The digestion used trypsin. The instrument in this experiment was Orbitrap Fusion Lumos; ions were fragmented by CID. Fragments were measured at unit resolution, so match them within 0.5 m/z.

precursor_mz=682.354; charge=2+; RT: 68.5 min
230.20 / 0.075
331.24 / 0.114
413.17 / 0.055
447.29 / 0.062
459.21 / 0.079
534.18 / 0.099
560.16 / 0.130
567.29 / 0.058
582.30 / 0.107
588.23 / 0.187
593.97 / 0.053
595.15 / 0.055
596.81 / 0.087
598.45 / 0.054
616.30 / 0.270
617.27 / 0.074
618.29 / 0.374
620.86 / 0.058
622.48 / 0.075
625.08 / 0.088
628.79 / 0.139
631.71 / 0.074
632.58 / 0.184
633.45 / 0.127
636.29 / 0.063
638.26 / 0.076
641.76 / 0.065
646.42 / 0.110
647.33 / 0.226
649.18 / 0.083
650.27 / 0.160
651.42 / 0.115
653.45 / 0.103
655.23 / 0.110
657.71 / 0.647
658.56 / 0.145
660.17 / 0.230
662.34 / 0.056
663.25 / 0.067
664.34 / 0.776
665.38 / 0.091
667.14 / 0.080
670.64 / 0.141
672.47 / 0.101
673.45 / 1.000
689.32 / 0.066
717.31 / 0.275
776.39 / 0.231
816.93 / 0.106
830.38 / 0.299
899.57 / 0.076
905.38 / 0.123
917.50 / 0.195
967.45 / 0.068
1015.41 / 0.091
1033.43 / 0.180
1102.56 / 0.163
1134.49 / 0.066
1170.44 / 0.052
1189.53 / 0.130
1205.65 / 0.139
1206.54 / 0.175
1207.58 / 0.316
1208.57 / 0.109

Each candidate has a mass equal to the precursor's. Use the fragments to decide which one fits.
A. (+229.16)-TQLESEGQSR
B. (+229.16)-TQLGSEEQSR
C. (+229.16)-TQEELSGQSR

C - (+229.16)-TQEELSGQSR. Matched b and y ions: 9 for A, 6 for B and 14 for C.

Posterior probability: 99%
Marked peaks:
  447.29 y4
  534.18 y5
  647.33 y6
  776.39 y7
  905.38 y8
  1033.43 y9
  331.24 b1
  459.21 b2
  588.23 b3
  717.31 b4
  830.38 b5
  917.50 b6
  1102.56 b8
  1189.53 b9
  1015.41 y9-H2O
  899.57 b6-H2O
  560.16 a3
  689.32 a4
  673.45 precursor-H2O++